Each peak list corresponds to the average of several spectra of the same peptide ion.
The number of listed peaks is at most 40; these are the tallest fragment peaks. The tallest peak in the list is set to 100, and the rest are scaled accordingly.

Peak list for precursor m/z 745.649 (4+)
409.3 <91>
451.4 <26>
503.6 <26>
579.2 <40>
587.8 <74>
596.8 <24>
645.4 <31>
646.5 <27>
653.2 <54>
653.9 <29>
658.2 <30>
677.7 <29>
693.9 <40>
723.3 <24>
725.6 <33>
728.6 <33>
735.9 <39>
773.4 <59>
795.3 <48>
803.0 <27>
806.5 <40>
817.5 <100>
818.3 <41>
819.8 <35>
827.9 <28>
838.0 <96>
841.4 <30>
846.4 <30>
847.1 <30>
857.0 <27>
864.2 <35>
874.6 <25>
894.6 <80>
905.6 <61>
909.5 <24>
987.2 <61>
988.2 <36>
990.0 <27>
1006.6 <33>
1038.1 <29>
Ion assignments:
817.5	y5
773.4	y11^2
838.0	y12^2
894.6	y13^2
1038.1	y15^2
806.5	b5
905.6	b6
1006.6	b7
846.4	b12^2
Plausible peptides:
- [+304.2054]-LADAMVTWIEAWDELNPPTK[+304.2054]A: 90%
Modifications: an iTRAQ 8-plex tag on the N-terminus and an iTRAQ 8-plex tag on K20
Molecular formula: C122[13C]14H211N31[15N]2O39S
Calculated mass: 2978.5673 Da
Species: Arabidopsis thaliana

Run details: Derived from Arabidopsis thaliana. Fragmentation by CID. Fragments were measured at unit resolution, so match them within 0.5 m/z.